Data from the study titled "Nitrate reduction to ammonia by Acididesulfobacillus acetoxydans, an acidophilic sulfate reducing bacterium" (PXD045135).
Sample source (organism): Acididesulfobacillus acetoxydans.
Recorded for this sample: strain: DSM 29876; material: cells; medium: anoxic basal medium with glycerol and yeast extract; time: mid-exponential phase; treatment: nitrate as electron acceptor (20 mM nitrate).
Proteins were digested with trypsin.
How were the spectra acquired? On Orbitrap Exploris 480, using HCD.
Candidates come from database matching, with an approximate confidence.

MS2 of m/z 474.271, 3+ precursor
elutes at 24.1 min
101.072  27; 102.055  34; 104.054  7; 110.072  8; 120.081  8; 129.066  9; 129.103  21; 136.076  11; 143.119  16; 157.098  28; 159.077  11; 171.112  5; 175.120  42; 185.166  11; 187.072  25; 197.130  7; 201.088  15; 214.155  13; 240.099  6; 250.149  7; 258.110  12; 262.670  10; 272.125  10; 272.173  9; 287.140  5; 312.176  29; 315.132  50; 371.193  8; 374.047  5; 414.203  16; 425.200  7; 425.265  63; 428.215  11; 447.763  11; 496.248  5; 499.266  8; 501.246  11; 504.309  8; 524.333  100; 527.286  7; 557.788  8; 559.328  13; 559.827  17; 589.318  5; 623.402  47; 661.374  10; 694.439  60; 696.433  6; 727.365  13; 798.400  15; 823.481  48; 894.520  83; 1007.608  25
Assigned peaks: 175.120 = y1 +R, 312.176 = y2 +H, 425.265 = y3 +L, 524.333 = y4 +V, 262.670 = y4++, 623.402 = y5 +V, 694.439 = y6 +A, 823.481 = y7 +E, 894.520 = y8 +A, 447.763 = y8++, 1007.608 = y9 +I, 504.309 = y9++, 661.374 = y12++ +GEQ, 157.098 = b2 +VG, 414.203 = b4 +EQ, 527.286 = b5 +I, 727.365 = b7 +AE, 798.400 = b8 +A, 559.328 = y10-H2O++, 559.827 = y10-NH3++, 129.103 = a2, 143.119 = int(AV-CO), 159.077 = int(GE-CO), 171.112 = int(AV), 187.072 = int(GE), 201.088 = int(AE), 240.099 = int(EQ-H2O), 258.110 = int(EQ), 272.125 = int(AEA), 315.132 = int(GEQ), 371.193 = int(EQI), 428.215 = int(GEQI), 101.072 = imm. Q, 102.055 = imm. E, 110.072 = imm. H
Putative peptide: VGEQIAEAVVLHR (99%)
Modified residues: none; Matched intensity: 87%; Bond coverage: 11 of 12; From protein: ABC transporter (DEACI_2836, A0A8S0VXQ4); Protein positions: 110-122